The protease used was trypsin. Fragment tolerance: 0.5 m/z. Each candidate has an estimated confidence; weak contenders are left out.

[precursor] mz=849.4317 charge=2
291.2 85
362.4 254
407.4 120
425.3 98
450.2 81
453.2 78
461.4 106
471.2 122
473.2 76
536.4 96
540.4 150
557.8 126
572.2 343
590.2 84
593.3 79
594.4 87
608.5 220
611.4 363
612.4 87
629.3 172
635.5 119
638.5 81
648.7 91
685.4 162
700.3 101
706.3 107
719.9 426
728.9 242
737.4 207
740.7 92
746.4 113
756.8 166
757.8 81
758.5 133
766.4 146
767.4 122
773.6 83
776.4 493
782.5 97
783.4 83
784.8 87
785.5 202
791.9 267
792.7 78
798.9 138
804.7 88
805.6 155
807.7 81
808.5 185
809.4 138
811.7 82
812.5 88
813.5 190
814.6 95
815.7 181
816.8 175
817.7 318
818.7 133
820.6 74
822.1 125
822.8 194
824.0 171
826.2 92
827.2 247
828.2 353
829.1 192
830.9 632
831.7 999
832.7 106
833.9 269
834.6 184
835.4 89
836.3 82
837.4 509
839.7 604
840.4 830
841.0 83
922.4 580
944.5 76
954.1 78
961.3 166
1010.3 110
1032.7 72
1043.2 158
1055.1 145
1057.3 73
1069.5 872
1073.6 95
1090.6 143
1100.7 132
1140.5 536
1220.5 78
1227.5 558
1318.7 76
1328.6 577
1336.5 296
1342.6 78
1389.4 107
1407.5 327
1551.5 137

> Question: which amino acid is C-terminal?
Lysine [K].

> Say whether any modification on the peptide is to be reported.
Modifications to report: none.

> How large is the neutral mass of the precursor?
With 1.00728 as the proton mass, (m/z − 1.00728) × 2 = 1696.849 Da.

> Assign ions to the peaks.
y3 291.2, y4 362.4, b5-H2O 453.2, y5 461.4, b5 471.2, b6-H2O 540.4, y6-H2O 590.2, y6 608.5, b7-H2O 611.4, b7 629.3, y14²⁺ 728.9, y7 737.4, b8 776.4, y15²⁺ 785.5, y8 808.5, p-H2O²⁺ 840.4, y9 922.4, b10-NH3 944.5, b10 961.3, y10 1069.5, b11 1090.6, y11 1140.5, b12-NH3 1220.5, y12 1227.5, b13-H2O 1318.7, y13 1328.6, b13 1336.5, b14 1407.5

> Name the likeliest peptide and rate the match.
GAIQTSAFNAEFVAGSK [0.99]

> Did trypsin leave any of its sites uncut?
It has none.

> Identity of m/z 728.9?
m/z 728.9 is y14²⁺: the last 14 residues (QTSAFNAEFVAGSK), charge 2+.

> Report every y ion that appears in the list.
y3, y4, y5, y6, y7, y8, y9, y10, y11, y12, y13, y14 and y15.

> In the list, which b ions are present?
b5, b7, b8, b10, b11, b13 and b14.